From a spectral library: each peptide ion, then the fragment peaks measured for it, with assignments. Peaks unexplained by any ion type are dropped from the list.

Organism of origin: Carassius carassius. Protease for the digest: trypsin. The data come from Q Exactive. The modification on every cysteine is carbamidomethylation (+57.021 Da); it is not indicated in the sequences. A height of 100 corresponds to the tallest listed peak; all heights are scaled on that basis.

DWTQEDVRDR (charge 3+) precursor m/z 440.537
(175.119,8) = y1
(212.103,1) = internal-TQ-H2O
(230.113,2) = internal-TQ
(274.118,22) = a2
(284.103,4) = b2-H2O
(302.114,3) = b2
(330.674,3) = y5^2
(429.218,1) = y3-NH3
(450.220,1) = y7-H2O^2
(474.184,1) = internal-TQED
(500.740,1) = y8-H2O^2
(528.287,1) = y4-NH3
(545.315,36) = y4
(772.363,4) = y6-NH3
(789.388,5) = y6
(900.422,5) = y7-NH3
(917.440,12) = y7
(1018.490,100) = y8
Posterior probability: 98%